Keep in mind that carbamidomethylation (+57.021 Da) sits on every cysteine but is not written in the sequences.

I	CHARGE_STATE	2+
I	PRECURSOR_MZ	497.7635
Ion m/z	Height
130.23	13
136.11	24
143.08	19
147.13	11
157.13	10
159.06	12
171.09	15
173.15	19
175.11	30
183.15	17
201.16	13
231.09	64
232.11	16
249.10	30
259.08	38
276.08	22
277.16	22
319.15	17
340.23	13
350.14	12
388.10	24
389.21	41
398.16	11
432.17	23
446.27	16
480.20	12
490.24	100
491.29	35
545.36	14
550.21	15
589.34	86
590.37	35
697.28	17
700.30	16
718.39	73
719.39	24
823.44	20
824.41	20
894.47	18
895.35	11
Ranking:
  EFEVTLTR (99%)
Modifications: none
Elemental formula: C44H71N11O15
Calculated mass: 993.5131 Da
Explained intensity: 53%
Bond coverage: 6 of 7
Protein's organism: Trichodesmium erythraeum
Precursor neutral mass: 993.512 Da
Stretches of unproven order: E1-F2
Annotation:
175.11  y1
276.08  y2
389.21  y3
490.24  y4
589.34  y5
718.39  y6
277.16  b2
157.13  y1-H2O
259.08  b2-H2O
388.10  b3-H2O
249.10  a2
491.29  y4 13C
590.37  y5 13C

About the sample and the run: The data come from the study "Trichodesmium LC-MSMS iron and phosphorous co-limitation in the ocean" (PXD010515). The sample is from Trichodesmium erythraeum IMS101. Recorded for this sample: strain: IMS101. Digestion of the proteins employed trypsin. Spectra from Orbitrap Fusion. Expect fragment mass errors of up to 0.5 m/z.